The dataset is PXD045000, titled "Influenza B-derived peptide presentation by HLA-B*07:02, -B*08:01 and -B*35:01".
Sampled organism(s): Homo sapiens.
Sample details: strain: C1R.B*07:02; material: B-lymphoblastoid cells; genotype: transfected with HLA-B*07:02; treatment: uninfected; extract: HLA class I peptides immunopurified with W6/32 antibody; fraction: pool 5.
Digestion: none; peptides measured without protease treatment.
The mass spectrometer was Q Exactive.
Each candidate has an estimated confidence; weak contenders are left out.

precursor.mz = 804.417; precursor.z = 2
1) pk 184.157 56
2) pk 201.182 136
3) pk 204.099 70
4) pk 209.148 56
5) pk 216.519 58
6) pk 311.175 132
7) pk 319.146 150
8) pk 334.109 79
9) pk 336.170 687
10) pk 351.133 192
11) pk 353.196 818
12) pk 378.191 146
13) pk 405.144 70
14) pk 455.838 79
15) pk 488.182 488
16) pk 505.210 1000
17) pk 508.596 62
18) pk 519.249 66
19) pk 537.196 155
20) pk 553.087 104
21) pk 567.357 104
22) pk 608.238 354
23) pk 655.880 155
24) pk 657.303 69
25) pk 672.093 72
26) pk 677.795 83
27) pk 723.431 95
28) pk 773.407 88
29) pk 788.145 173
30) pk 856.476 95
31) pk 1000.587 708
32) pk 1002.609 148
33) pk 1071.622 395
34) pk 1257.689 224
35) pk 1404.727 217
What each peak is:
204.099 → y2 +GQ
351.133 → y3 +M(ox)
537.196 → y5 +GE
608.238 → y6 +A
519.249 → b5
1000.587 → b9
1071.622 → b10 +A
1257.689 → b12 +GE
1404.727 → b13 +M(ox)
334.109 → y3-NH3
405.144 → int(AGEM(ox))
Call: GTFNVIRLVAGEM(ox)GQ
Confidence: highly likely, 90%
PTMs: oxidation on M13; Intensity explained: 33%; Bonds covered: 5 of 14; Measured neutral mass: 1606.819 Da; Order not fixed by the main ion series: G1-V5, I6-V9, G11-E12, G14-Q15